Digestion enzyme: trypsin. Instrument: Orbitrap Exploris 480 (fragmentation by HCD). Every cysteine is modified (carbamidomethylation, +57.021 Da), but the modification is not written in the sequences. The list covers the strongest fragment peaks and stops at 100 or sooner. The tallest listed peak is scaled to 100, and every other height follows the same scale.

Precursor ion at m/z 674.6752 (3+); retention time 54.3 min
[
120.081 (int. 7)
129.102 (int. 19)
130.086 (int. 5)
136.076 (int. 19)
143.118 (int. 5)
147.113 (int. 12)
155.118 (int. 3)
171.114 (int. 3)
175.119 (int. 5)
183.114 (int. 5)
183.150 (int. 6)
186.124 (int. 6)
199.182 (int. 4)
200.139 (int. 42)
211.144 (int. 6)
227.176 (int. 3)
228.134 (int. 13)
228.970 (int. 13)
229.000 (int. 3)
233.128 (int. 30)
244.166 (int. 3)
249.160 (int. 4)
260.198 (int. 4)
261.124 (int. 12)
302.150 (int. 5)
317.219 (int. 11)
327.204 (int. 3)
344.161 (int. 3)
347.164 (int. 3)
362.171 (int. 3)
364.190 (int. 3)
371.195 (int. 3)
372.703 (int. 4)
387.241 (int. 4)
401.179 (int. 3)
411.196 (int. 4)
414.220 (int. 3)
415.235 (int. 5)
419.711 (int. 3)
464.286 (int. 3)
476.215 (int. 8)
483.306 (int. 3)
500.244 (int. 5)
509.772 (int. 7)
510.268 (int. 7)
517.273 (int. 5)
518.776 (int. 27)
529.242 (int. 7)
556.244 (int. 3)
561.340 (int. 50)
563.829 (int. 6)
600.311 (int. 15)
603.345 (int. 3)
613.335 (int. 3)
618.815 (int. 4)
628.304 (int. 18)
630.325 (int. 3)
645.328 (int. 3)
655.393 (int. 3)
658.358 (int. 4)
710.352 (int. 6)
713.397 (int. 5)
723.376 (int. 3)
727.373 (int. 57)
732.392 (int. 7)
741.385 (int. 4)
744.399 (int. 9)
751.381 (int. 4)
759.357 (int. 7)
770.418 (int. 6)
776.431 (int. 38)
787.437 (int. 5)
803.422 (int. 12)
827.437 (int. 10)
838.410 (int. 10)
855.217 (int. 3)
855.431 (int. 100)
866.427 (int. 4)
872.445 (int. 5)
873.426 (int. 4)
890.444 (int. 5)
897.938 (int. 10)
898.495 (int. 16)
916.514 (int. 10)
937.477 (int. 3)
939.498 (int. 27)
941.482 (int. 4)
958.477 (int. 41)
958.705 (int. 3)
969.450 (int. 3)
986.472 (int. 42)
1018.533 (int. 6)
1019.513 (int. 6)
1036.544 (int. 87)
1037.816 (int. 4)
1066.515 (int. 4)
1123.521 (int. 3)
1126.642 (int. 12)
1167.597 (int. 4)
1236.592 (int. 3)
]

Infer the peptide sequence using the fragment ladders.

The precursor, m/z 674.6752 with charge state 3+, has neutral mass 2021.004 Da.

Reading the y ions from the C-terminus, with water plus a proton (19.018) as the start:
y1 147.113: +128.095 = K
y2 260.198: +113.085 = L/I
y3 317.219: +57.021 = G
y4 464.286: +147.067 = F
y5 561.340: +97.054 = P
y7 776.431: +215.091 = possibly N + T, or Q + S
y8 939.498: +163.067 = Y
y9 1036.544: +97.046 = P
y10 1167.597: +131.053 = M
Between the last y ion and the whole peptide (MH+): 854.41 = a gap that this step does not resolve

Reading from the N-terminal end, the b series starts at a proton (1.007):
b2 228.134: +227.127 = possibly A + R, or L/I + N, or Q + V
b3 327.204: +99.070 = V
b4 483.306: +156.102 = R
b6 727.373: +244.067 = possibly D + E
b7 855.431: +128.058 = Q
b8 986.472: +131.041 = M

Putting the steps together: {227.127}VR{244.067}QMPY{215.091}PFGLK. This is not a full sequence. Mass does not tell L from I, so L stands for either.

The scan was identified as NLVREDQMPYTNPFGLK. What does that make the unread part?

NL weighs 227.127, for the gap of 227.127.
ED weighs 244.070, for the gap of 244.067.
TN weighs 215.091, for the gap of 215.091.
Calculated mass 2021.004 Da; observed 2021.004 Da.

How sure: 0.99
Peak identities: imm(F) 120.08, y1-18 129.10, y1-17 130.09, imm(Y) 136.08, internal GL-28 143.12, y1 147.11, internal GL 171.11, a2 200.14, b2 228.13, internal PY-28 233.13, y2 260.20, internal PY 261.12, internal PFG 302.15, y3 317.22, b3 327.20, internal PYT-18 344.16, internal PYT 362.17, b6^2 364.19, internal RED 401.18, internal PFGL 415.24, b7-17^2 419.71, y4 464.29, internal PYTN 476.22, b4 483.31, internal VRED 500.24, y9-18^2 509.77, y9-17^2 510.27, y9^2 518.78, y5 561.34, y6-17 658.36, b6-17 710.35, b6 727.37, y7 776.43, a7 827.44, b7-17 838.41, b7 855.43, y15^2 897.94, y8 939.50, a8 958.48, b8-17 969.45, b8 986.47, y9-18 1018.53, y9-17 1019.51, y9 1036.54, y10 1167.60